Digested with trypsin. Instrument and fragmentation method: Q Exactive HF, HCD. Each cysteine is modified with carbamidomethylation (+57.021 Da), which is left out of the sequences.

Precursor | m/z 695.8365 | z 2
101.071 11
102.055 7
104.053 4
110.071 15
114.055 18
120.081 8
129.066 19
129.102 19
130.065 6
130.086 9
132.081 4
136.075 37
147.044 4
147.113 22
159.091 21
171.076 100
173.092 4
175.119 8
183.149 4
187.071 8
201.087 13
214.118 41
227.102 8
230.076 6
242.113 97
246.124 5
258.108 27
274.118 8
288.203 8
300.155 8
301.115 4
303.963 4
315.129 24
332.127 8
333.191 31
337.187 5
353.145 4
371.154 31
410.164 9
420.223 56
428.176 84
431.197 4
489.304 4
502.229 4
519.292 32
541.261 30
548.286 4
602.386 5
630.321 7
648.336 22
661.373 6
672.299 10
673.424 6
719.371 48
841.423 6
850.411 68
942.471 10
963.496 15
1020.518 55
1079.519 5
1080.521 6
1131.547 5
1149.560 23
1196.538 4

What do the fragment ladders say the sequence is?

Precursor: m/z 695.8365; charge: 2+; neutral mass: 1389.658 Da.

We read the y series from the C-terminus, starting from water plus a proton (19.018):
y1 147.113: +128.095 = K
y2 333.191: +186.078 = W
y3 420.223: +87.032 = S
y4 519.292: +99.069 = V
y5 648.336: +129.044 = E
y6 719.371: +71.035 = A
y7 850.411: +131.040 = M
y8 963.496: +113.085 = L/I
y9 1020.518: +57.022 = G
y10 1149.560: +129.042 = E
End of the y ladder to MH+: 241.11 = an open gap

b ladder from the N-terminus, baseline proton = 1.007:
b1 114.055: +113.048 = A with the terminal +42.01
b2 171.076: +57.021 = G
b3 242.113: +71.037 = A
b4 371.154: +129.041 = E
b5 428.176: +57.022 = G
b6 541.261: +113.085 = L/I
b7 672.299: +131.038 = M

(+42.01)-AGAEGLMAEVSWK, calculated mass 1389.660 Da, is the peptide that was matched. The steps do not tell L from I, so the letters chosen there are not shown by the ladders.

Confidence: secure, 99%
Explained peaks: internal GA-CO 101.07 | immonium E 102.06 | immonium M 104.05 | b1 114.06 | internal GA 129.07 | y1-H2O 129.10 | y1-NH3 130.09 | y1 147.11 | immonium W 159.09 | b2 171.08 | internal AE-CO 173.09 | internal EG 187.07 | internal AE 201.09 | a3 214.12 | b3 242.11 | internal SW-CO 246.12 | internal GAE 258.11 | internal SW 274.12 | internal EGL 300.16 | internal GAEG 315.13 | internal MAE 332.13 | y2 333.19 | b4-H2O 353.15 | b4 371.15 | b5-H2O 410.16 | y3 420.22 | b5 428.18 | internal EGLM 431.20 | internal EVSW 502.23 | y4 519.29 | b6 541.26 | y5-H2O 630.32 | y5 648.34 | b7 672.30 | y6 719.37 | y7 850.41 | y8 963.50 | y9 1020.52 | y10-H2O 1131.55 | y10 1149.56